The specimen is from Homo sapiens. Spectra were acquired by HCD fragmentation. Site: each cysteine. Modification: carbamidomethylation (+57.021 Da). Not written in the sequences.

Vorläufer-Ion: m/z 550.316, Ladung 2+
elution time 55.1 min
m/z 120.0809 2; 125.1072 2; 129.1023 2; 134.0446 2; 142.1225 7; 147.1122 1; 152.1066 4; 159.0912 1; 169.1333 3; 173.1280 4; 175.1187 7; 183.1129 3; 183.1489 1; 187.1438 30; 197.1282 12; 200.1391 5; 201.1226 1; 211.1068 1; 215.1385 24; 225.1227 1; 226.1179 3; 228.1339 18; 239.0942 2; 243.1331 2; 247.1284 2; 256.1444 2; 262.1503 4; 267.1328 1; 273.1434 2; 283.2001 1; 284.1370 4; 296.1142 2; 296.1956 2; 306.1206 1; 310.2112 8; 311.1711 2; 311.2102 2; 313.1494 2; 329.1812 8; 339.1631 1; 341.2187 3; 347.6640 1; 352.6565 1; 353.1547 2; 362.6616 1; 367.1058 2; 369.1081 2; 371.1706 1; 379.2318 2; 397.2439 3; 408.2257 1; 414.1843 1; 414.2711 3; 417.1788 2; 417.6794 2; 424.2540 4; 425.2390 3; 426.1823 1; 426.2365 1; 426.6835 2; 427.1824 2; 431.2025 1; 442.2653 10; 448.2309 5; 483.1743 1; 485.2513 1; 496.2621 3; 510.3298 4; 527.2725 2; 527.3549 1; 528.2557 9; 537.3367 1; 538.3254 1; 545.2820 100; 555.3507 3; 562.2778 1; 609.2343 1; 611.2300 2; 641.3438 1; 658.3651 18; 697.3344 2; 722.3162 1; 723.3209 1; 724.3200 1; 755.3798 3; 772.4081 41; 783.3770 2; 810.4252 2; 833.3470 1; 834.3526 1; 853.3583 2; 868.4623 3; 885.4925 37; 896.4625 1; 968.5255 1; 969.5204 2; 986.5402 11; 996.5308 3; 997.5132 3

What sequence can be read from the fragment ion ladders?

With a charge of 2+, the precursor at m/z 550.316 amounts to 1098.617 Da as a neutral molecule.

y fragments, read from the C-terminus, starting with one water and one proton (19.018):
y1 175.1187: +156.1009 = R
y2 262.1503: +87.0316 = S
y3 448.2309: +186.0806 = W
y4 545.2820: +97.0511 = P
y5 658.3651: +113.0831 = L/I
y6 772.4081: +114.0430 = N
y7 885.4925: +113.0844 = L/I
y8 986.5402: +101.0477 = T
MH+ exceeds the last y ion by 113.08, corresponding to L/I

b fragments, read from the N-terminus, starting with one proton (1.007):
b2 215.1385: +214.1312 = possibly L/I + T (order not shown)
b4 442.2653: +227.1268 = possibly A + R, or L/I + N, or Q + V (order not shown)
b5 555.3507: +113.0854 = L/I

The sequence assigned to this spectrum is LTLNIPWSR, and its computed mass is 1098.619 Da. The ladders do not distinguish L from I.

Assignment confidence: confident, 99%
Interpreted peaks: imm W 159.0912; y1 175.1187; a2 187.1438; b2-H2O 197.1282; LN-CO internal 200.1391; b2 215.1385; LN internal 228.1339; PW-CO internal 256.1444; y2 262.1503; y4 2+ 273.1434; PW internal 284.1370; b3-H2O 310.2112; TLN-H2O internal 311.1711; TLN internal 329.1812; LNI internal 341.2187; PWS internal 371.1706; a4 414.2711; b4-H2O 424.2540; b4-NH3 425.2390; y3-NH3 431.2025; b4 442.2653; y3 448.2309; y4-H2O 527.2725; a5 527.3549; y4-NH3 528.2557; b5-H2O 537.3367; b5-NH3 538.3254; y4 545.2820; b5 555.3507; y5-NH3 641.3438; y5 658.3651; y6-NH3 755.3798; y6 772.4081; y7-NH3 868.4623; y7 885.4925; y8-H2O 968.5255; y8-NH3 969.5204; y8 986.5402